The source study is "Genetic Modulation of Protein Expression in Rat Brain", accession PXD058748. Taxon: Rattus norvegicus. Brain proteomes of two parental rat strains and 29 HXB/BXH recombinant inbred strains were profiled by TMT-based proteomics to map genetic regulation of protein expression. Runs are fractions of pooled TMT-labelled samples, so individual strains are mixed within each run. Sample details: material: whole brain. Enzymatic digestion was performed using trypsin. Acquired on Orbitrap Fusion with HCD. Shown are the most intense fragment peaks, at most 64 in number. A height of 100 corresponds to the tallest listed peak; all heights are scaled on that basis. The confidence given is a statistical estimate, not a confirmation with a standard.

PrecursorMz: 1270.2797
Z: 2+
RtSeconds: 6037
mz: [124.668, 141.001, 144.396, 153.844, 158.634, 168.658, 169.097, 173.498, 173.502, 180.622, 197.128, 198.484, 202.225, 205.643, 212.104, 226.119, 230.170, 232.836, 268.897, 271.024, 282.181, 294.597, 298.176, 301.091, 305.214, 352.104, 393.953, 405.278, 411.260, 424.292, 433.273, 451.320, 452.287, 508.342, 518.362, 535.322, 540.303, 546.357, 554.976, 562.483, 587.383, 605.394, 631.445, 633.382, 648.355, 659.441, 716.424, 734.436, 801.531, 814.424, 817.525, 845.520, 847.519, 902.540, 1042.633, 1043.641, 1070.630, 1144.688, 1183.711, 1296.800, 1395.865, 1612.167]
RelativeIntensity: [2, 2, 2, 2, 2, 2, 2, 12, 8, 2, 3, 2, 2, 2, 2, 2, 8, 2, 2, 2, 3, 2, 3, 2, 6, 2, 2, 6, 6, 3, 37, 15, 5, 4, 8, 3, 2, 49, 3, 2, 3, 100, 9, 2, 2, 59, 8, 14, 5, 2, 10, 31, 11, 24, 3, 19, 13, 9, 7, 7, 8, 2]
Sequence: [TMTpro]-QLLWGPALLVTPVLEPGK[TMTpro]
Probability correct: 99%
PTMs: a TMTpro tag on the N-terminus and a TMTpro tag on K18
Error: +0.5 ppm
Matched intensity: 83%
Bond coverage: 15 of 17
Organism: Rattus norvegicus
Precursor neutral mass: 2538.545 Da
Explained peaks: 451.320 (y1), 508.342 (y2), 605.394 (y3), 734.436 (y4), 847.519 (y5), 1043.641 (y7), 1144.688 (y8), 433.273 (b1), 546.357 (b2), 659.441 (b3), 845.520 (b4), 902.540 (b5), 1070.630 (b7), 1183.711 (b8), 1296.800 (b9), 1395.865 (b10), 587.383 (y3-H2O), 716.424 (y4-H2O), 405.278 (a1), 518.362 (a2), 631.445 (a3), 817.525 (a4), 1042.633 (a7), 169.097 (internal-PA), 197.128 (internal-PV), 226.119 (internal-GPA), 282.181 (internal-PAL), 298.176 (internal-VTP), 411.260 (internal-LVTP), 305.214 (cleaved tag)